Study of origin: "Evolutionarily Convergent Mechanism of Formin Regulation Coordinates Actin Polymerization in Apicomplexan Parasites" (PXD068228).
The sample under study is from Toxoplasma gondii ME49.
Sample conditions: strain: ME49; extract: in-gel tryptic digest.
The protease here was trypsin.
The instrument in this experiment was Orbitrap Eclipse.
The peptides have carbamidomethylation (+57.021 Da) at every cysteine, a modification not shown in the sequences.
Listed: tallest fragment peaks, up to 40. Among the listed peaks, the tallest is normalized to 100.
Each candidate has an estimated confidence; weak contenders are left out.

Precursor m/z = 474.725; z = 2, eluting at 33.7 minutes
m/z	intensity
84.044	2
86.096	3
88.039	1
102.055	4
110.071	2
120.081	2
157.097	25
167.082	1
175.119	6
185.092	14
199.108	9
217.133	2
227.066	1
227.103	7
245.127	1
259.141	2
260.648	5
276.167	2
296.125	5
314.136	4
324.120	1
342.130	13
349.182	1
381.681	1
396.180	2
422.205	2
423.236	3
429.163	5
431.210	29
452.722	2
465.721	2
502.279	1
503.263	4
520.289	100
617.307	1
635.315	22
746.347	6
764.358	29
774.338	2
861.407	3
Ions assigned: y1 +R = 175.12, y2 +T = 276.17, y3 +F = 423.24, y4 +P = 520.29, y4²⁺ = 260.65, y5 +D = 635.32, y6 +E = 764.36, y7 +P = 861.41, y7²⁺ = 431.21, b2 +SP = 185.09, b3 +E = 314.14, b4 +D = 429.16, b7 +PFT = 774.34, y2-NH3 = 259.14, y4-H2O = 502.28, y4-NH3 = 503.26, y5-H2O = 617.31, y6-H2O = 746.35, y7-H2O²⁺ = 422.21, b2-H2O = 167.08, b3-H2O = 296.13, a2 = 157.10, precursor-H2O²⁺ = 465.72, int PE-CO = 199.11, int PF-CO = 217.13, int PE = 227.10, int PF = 245.13, int PED-H2O = 324.12, int PED = 342.13, immonium E-H2O = 84.04, immonium D = 88.04, immonium E = 102.06, immonium F = 120.08
Peptide: SPEDPFTR
ID confidence: high
Alternative assignments: -
Calculated monoisotopic mass: 947.4349 Da
Intensity explained: 96%
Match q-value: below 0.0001
Precursor neutral mass: 947.435 Da